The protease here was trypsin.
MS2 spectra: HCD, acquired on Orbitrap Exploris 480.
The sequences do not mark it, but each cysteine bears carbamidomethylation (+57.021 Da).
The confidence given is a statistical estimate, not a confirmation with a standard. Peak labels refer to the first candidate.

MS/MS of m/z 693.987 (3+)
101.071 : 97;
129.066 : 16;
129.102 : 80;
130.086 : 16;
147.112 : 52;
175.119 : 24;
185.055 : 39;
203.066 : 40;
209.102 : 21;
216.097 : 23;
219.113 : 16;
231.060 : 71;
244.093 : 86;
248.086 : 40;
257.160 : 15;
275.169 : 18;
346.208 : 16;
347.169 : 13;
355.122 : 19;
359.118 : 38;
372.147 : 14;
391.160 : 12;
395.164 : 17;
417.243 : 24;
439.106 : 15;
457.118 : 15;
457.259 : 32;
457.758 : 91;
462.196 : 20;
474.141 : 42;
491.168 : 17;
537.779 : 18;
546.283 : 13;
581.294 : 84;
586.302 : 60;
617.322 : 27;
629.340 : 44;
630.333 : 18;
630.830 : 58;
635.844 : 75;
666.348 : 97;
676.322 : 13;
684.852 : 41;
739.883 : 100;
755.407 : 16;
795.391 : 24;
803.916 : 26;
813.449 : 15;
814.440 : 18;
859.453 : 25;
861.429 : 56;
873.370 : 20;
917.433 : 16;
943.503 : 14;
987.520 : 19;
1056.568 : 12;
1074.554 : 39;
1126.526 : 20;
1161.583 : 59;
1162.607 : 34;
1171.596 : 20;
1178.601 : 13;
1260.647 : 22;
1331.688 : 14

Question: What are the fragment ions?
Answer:
101.071  imm. Q
129.102  y1-H2O
130.086  y1-NH3
147.112  y1
203.066  a2
216.097  internal-SQ
219.113  internal-FA
231.060  b2
244.093  internal-DQ
257.160  y2-H2O
275.169  y2
346.208  y3
347.169  internal-QFA
359.118  b3
372.147  internal-QDQ
391.160  internal-DQF
417.243  y4
457.118  b4-NH3
462.196  internal-DQFA
474.141  b4
537.779  y10²⁺
546.283  y5
581.294  y11²⁺
617.322  y6
630.830  y12²⁺
666.348  y13²⁺
739.883  y14²⁺
795.391  y15-NH3²⁺
803.916  y15²⁺
859.453  y8
861.429  y16²⁺
987.520  y9
1074.554  y10
1161.583  y11
1260.647  y12
1331.688  y13

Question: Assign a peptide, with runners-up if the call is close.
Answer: DDQDQFAVSSQNKAEAAQK
Confidence in the match: 0.99

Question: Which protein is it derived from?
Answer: Beta-ketothiolase (phaA, Q1MAD4, Rhizobium johnstonii), residues 174 to 192; the same sequence is also encoded elsewhere (other genes: 9).

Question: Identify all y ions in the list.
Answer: y1, y2, y3, y4, y5, y6, y8, y9, y10, y11, y12, y13, y14, y15 and y16.

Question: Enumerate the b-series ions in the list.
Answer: b2, b3 and b4.

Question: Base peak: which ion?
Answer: That's y14²⁺ at m/z 739.883, in other words the last 14 residues (FAVSSQNKAEAAQK), charge 2+.